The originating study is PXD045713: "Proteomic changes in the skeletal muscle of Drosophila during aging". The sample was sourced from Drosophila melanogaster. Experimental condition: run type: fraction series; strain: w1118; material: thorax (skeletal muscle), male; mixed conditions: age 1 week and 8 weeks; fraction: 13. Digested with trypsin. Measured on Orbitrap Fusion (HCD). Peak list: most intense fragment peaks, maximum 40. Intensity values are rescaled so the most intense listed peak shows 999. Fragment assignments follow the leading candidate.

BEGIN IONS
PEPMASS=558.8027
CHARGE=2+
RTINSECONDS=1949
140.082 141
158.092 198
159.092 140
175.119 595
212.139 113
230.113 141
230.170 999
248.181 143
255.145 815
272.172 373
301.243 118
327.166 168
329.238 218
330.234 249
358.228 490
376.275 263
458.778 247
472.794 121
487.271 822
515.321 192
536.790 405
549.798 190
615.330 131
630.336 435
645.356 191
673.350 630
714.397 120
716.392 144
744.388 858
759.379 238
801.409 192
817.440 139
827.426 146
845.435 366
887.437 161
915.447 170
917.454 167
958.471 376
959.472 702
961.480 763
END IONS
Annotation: 230.170 tag ion, 744.388 b4, 487.271 b2, 255.145 y2-NH3, 673.350 b3, 175.119 y1, 358.228 b1, 630.336 y5, 272.172 y2, 845.435 b5, 330.234 a1, 759.379 y6, 158.092 y1-NH3, 645.356 a3, 549.798 precursor-H2O^2, 827.426 b5-H2O, 716.392 a4, 159.092 Imm-W, 817.440 a5
Ranked matches: {"(tmt)-QEWATPR": 0.99}
Theoretical neutral mass: 1115.5926 Da
Mass error: -1.6 ppm
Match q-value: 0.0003
Protein match: Caprin homolog (Capr, Q9I7D3)
Species: Drosophila melanogaster
Order not shown by the fragments: none